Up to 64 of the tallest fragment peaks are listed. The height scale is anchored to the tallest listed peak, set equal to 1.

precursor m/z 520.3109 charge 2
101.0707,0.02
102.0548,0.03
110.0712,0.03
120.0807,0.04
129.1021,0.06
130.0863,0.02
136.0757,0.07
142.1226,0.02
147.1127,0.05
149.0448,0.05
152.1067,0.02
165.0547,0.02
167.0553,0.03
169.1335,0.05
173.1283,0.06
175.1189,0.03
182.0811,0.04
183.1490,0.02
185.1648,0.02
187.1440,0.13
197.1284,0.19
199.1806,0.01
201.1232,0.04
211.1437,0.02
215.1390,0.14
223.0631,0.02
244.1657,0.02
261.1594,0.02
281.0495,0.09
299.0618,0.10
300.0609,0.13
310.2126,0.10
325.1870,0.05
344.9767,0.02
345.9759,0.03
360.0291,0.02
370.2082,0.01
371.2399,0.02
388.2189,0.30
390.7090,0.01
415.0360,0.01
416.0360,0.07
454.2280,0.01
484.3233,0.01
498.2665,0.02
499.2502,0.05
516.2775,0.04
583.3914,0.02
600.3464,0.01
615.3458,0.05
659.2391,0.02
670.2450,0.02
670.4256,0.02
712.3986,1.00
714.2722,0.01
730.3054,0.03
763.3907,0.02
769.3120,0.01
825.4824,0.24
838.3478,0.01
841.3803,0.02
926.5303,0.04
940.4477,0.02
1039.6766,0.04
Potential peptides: {"LTLPVQPGSK": "almost certain, 99%"}
Theoretical neutral mass: 1038.6073 Da
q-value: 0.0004
Measured neutral mass: 1038.607 Da
Fragment assignments:
101.0707,0.02 imm. Q
102.0548,0.03 n/a
110.0712,0.03 n/a
120.0807,0.04 n/a
129.1021,0.06 y(1)-H2O
130.0863,0.02 y(1)-NH3
136.0757,0.07 n/a
142.1226,0.02 n/a
147.1127,0.05 y(1)
149.0448,0.05 n/a
152.1067,0.02 n/a
165.0547,0.02 n/a
167.0553,0.03 n/a
169.1335,0.05 n/a
173.1283,0.06 n/a
175.1189,0.03 n/a
182.0811,0.04 n/a
183.1490,0.02 int. LP-CO
185.1648,0.02 n/a
187.1440,0.13 a(2)
197.1284,0.19 b(2)-H2O
199.1806,0.01 n/a
201.1232,0.04 n/a
211.1437,0.02 int. LP
215.1390,0.14 b(2)
223.0631,0.02 n/a
244.1657,0.02 n/a
261.1594,0.02 n/a
281.0495,0.09 n/a
299.0618,0.10 n/a
300.0609,0.13 n/a
310.2126,0.10 b(3)-H2O
325.1870,0.05 int. PVQ
344.9767,0.02 n/a
345.9759,0.03 n/a
360.0291,0.02 n/a
370.2082,0.01 y(4)-H2O
371.2399,0.02 n/a
388.2189,0.30 y(4)
390.7090,0.01 n/a
415.0360,0.01 n/a
416.0360,0.07 n/a
454.2280,0.01 n/a
484.3233,0.01 n/a
498.2665,0.02 y(5)-H2O
499.2502,0.05 y(5)-NH3
516.2775,0.04 y(5)
583.3914,0.02 n/a
600.3464,0.01 n/a
615.3458,0.05 y(6)
659.2391,0.02 n/a
670.2450,0.02 n/a
670.4256,0.02 n/a
712.3986,1.00 y(7)
714.2722,0.01 n/a
730.3054,0.03 n/a
763.3907,0.02 n/a
769.3120,0.01 n/a
825.4824,0.24 y(8)
838.3478,0.01 n/a
841.3803,0.02 n/a
926.5303,0.04 y(9)
940.4477,0.02 n/a
1039.6766,0.04 n/a

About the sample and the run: Sample organism: Nicotiana benthamiana. Sample details: material: leaf nuclear fractions and isolated Cajal bodies; extract: fluorescence-activated sorted nuclei and particles, crosslink reversed; method: label-free, Orbitrap Exploris 480, top20 HCD; pooled peak list. The proteins were cleaved with trypsin. Fragment m/z values are singly charged equivalents where a charge could be assigned, and as recorded otherwise.